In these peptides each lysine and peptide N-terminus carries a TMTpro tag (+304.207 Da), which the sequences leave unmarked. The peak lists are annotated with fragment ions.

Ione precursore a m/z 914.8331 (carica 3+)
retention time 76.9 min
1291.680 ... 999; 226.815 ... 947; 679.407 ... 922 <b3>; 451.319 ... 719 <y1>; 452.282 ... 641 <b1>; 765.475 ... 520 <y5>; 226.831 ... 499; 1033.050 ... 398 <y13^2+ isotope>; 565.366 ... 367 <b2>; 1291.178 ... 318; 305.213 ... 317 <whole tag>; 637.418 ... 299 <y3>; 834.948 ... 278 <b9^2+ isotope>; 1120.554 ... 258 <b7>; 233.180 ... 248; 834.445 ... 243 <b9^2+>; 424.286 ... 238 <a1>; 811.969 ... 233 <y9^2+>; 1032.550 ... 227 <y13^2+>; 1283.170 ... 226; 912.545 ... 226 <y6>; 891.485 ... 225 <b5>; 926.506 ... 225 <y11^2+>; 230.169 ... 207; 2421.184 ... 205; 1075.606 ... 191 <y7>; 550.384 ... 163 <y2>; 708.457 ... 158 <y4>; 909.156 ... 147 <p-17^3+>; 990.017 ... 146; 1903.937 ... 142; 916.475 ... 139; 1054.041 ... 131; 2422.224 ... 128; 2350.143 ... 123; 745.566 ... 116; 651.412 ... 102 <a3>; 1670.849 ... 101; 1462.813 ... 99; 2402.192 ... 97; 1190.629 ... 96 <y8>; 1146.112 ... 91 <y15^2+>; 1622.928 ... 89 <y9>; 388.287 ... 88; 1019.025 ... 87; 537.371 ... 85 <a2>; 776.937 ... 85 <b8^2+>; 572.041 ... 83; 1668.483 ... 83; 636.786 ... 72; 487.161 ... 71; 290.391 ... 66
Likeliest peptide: FLNPDNDKDYFGASVK (confidence 0.99)
PTMs: only the fixed ones
Elemental formula: C107[13C]21H195N23[15N]6O36
Calculated mass: 2741.4846 Da
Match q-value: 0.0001
Protein's organism: Bdellovibrio bacteriovorus
Observed mass: 2741.477 Da
Residues whose order the peaks leave open: P4-D5, N6-D7

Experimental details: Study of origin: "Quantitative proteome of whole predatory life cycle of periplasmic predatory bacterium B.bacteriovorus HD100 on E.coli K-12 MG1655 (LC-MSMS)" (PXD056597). The sample is from Bdellovibrio bacteriovorus HD100. The sample: strain: HD100 and K-12 MG1655; material: cell pellet; genotype: wild type; medium: Ca/HEPES buffer. Digestion of the proteins employed trypsin. Acquired on Orbitrap Fusion Lumos.